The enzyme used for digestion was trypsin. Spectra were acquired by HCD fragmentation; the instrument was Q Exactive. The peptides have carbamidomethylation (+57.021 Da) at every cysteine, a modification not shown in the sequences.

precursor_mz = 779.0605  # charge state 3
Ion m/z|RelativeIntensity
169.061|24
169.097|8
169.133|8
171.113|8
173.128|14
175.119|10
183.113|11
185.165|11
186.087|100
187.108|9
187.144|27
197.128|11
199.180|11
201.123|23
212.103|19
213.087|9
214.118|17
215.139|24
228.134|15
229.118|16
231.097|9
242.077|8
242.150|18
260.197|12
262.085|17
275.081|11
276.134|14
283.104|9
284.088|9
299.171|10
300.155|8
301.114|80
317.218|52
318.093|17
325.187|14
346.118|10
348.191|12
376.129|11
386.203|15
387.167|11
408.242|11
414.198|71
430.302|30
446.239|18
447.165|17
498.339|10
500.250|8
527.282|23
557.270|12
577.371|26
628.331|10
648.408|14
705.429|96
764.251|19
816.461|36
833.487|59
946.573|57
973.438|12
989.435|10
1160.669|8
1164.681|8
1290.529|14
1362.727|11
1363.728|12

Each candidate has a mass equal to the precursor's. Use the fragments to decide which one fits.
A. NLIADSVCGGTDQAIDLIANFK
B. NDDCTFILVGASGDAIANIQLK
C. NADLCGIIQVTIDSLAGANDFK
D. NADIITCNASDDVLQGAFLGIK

NADIITCNASDDVLQGAFLGIK, option D.

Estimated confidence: almost certain, 99%
Fragment matches: 186.09 b(2)+ | 705.43 y(7)+ | 301.11 b(3)+ | 414.20 b(4)+ | 833.49 y(8)+ | 946.57 y(9)+ | 317.22 y(3)+ | 816.46 y(8)-NH3+ | 430.30 y(4)+ | 187.14 IT-CO internal | 577.37 y(5)+ | 169.06 b(2)-NH3+ | 215.14 IT internal | 527.28 b(5)+ | 201.12 DI-CO internal | 242.15 LQ internal | 318.09 SDD internal | 447.17 TCNA internal | 262.09 TC internal | 229.12 DI internal | 386.20 a(4)+ | 648.41 y(6)+ | 276.13 GAF internal | 1290.53 b(12)+ | 1363.73 y(13)+ isotope | 260.20 y(2)+ | 973.44 b(9)+ | 1362.73 y(13)+ | 376.13 TCN internal | 197.13 IT-H2O internal | 275.08 CN internal | 628.33 b(6)+ | 346.12 CNA internal | 299.17 LQG internal | 284.09 b(3)-NH3+ | 283.10 b(3)-H2O+ | 300.16 ADI internal | 1160.67 y(11)+ | 171.11 LG internal